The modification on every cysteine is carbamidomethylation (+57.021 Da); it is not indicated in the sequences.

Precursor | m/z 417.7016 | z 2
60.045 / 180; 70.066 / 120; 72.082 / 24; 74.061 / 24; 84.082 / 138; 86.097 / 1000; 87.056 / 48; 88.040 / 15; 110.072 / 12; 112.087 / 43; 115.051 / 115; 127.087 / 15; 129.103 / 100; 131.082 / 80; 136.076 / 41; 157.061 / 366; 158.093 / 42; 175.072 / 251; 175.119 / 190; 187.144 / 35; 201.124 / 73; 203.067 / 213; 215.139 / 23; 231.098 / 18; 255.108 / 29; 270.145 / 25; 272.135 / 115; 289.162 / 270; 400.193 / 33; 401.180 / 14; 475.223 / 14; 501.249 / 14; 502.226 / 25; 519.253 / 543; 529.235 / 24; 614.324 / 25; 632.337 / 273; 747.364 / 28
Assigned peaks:
y1 175.119
y2 289.162
y4 519.253
y5 632.337
y6 747.364
b2 203.067
y1-NH3 158.093
y2-NH3 272.135
y3-H2O 400.193
y3-NH3 401.180
y4-NH3 502.226
y5-H2O 614.324
a1 60.045
a2 175.072
int(LT-CO) 187.144
int(LT) 215.139
int(TE) 231.098
imm T 74.061
imm L/I 86.097
imm N 87.056
imm D 88.040
imm R-NH3 112.087
Call: SDLTENR (99%)
Calculated mass: 833.3879 Da
Error: +0.9 ppm
Matched intensity: 74%
Measured neutral mass: 833.389 Da

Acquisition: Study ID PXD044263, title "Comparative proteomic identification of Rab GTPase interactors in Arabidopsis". The biological source of the sample is Arabidopsis thaliana. Conditions of this sample: strain: Col-0; material: roots; treatment: naphthyl acetic acid; dose: 5 µM; time: 3 days after treatment (17 days growth); medium: 0.3x Murashige and Skoog, 1% sucrose, liquid; extract: anti-GFP co-immunoprecipitation of crosslinked microsomes. The protease here was trypsin. Measurements were performed with Q Exactive as the instrument.